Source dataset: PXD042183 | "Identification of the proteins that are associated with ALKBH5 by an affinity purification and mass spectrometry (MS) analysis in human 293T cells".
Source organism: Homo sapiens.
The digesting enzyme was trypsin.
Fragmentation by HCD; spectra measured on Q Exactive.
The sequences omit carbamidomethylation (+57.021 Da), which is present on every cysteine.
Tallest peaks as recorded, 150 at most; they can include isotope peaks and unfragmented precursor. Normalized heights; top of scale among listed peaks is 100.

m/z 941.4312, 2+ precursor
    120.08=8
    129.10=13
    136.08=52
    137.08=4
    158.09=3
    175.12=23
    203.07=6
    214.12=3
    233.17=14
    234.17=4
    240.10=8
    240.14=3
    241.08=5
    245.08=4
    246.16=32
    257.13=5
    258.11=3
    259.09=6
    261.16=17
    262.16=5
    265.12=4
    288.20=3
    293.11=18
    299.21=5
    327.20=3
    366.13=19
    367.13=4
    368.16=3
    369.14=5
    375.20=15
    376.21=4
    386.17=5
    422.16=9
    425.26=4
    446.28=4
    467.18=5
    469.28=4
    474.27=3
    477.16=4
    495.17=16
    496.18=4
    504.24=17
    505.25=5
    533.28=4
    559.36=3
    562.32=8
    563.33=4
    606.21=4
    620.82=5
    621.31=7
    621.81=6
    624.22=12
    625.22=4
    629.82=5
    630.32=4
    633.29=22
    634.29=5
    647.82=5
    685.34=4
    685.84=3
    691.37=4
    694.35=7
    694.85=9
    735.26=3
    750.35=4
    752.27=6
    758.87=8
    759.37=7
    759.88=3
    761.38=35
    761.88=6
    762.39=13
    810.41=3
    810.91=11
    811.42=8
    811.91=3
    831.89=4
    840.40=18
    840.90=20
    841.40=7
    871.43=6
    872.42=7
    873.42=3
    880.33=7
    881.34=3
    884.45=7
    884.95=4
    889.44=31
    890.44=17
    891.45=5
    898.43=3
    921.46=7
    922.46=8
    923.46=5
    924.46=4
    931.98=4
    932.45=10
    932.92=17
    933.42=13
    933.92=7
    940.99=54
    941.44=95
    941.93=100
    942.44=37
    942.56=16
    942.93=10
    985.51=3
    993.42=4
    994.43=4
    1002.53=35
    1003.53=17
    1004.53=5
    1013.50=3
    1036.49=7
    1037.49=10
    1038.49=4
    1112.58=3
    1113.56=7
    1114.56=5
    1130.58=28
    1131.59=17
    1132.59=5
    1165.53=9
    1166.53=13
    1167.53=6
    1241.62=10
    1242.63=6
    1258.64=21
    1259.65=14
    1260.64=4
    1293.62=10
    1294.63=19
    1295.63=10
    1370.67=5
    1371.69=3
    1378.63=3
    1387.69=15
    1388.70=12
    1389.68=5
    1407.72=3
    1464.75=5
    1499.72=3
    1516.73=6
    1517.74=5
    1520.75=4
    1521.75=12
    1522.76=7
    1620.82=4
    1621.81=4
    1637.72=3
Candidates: {"SDYEEQQLQKEEEAR": "almost certain, 99%"}
Formula: C77H120N22O33; Calculated monoisotopic mass: 1880.8388 Da; Precursor mass error: +4.8 ppm; Bond coverage: 13 of 14; Protein: RNA demethylase ALKBH5 (ALKBH5, Q6P6C2); Position in protein: 69-83; Observed mass: 1880.848 Da; Stretches of unproven order: S1-D2
Ions assigned:
175.12  y1
246.16  y2
375.20  y3
504.24  y4
633.29  y5
761.38  y6
889.44  y7
1002.53  y8
1130.58  y9
1258.64  y10
629.82  y10++
1387.69  y11
694.35  y11++
1516.73  y12
758.87  y12++
840.40  y13++
203.07  b2
366.13  b3
495.17  b4
624.22  b5
752.27  b6
880.33  b7
993.42  b8
1378.63  b11
158.09  y1-NH3
871.43  y7-H2O
872.42  y7-NH3
985.51  y8-NH3
1112.58  y9-H2O
1113.56  y9-NH3
1241.62  y10-NH3
620.82  y10-H2O++
621.31  y10-NH3++
1370.67  y11-NH3
685.34  y11-H2O++
750.35  y12-NH3++
831.89  y13-NH3++
477.16  b4-H2O
606.21  b5-H2O
467.18  a4
932.92  precursor-NH3++
941.44  precursor++
240.10  internal EQ-H2O
241.08  internal EE-H2O
257.13  internal QQ
258.11  internal EQ
259.09  internal EE
265.12  internal YE-CO
293.11  internal YE
368.16  internal EQQ-H2O
386.17  internal EQQ
422.16  internal YEE
136.08  Imm-Y
137.08  Imm-Y M+1
367.13  b3 M+1
376.21  y3 M+1
496.18  b4 M+1
505.25  y4 M+1
621.81  y10-NH3++ M+1
625.22  b5 M+1
630.32  y10++ M+1
634.29  y5 M+1
685.84  y11-H2O++ M+1
694.85  y11++ M+1
759.37  y12++ M+1
759.88  y12++ M+2
762.39  y6 M+1
840.90  y13++ M+1
841.40  y13++ M+2
873.42  y7-NH3 M+1
881.34  b7 M+1
890.44  y7 M+1
891.45  y7 M+2
933.42  precursor-NH3++ M+1
933.92  precursor-NH3++ M+2
941.93  precursor++ M+1
942.44  precursor++ M+2
994.43  b8 M+1
1003.53  y8 M+1
1004.53  y8 M+2
1114.56  y9-NH3 M+1
1131.59  y9 M+1
1132.59  y9 M+2
1242.63  y10-NH3 M+1
1259.65  y10 M+1
1260.64  y10 M+2
1388.70  y11 M+1
1517.74  y12 M+1
Probably mixed in: IFVGGIKEDTEEHHLR, charge 2, m/z 940.49; its peaks: b2 261.16, y2 288.20, y3 425.26, b5 474.27, y4 562.32, y5 691.37, y7 921.46, y9 1165.53, y10 1293.62, y13 1520.75